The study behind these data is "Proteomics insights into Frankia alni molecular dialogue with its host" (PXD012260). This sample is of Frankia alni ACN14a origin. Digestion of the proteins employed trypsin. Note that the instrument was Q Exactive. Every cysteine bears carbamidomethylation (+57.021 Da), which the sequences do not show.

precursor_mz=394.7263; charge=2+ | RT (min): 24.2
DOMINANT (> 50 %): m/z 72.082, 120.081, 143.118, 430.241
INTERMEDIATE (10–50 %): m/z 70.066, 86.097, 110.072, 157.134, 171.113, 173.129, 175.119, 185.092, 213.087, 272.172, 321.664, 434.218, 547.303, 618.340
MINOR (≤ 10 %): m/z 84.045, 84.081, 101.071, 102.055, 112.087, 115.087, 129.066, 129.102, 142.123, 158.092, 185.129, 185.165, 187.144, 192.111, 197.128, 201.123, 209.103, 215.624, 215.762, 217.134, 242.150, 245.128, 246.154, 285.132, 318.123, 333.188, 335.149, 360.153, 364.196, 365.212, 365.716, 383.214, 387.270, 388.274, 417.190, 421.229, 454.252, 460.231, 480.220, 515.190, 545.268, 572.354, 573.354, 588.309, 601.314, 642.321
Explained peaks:
143.118 → a2
72.082 → imm. V
618.340 → y5
171.113 → b2
86.097 → imm. L/I
175.119 → y1
434.218 → y3
547.303 → y4
157.134 → int AL-CO
318.123 → y2-NH3
242.150 → b3
185.129 → int AL
335.149 → y2
112.087 → imm. R-NH3
158.092 → y1-NH3
417.190 → y3-NH3
601.314 → y5-NH3
Plausible peptides:
- AVALVCR | very high, 99%
PTMs: only the fixed ones
Formula: C33H61N11O9S
Calculated monoisotopic mass: 787.4374 Da
Mass error: +0.8 ppm
Explained intensity: 48%
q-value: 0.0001
From protein: Serine/threonine protein phosphatase (FRAAL0280, Q0RTY8)
Protein positions: 582-588
Taxon: Frankia alni
Looks chimeric with: FPDPASR [z=2] - b2 245.128, y3 333.188, b3 360.153, y4 430.241, y5 545.268, y6 642.321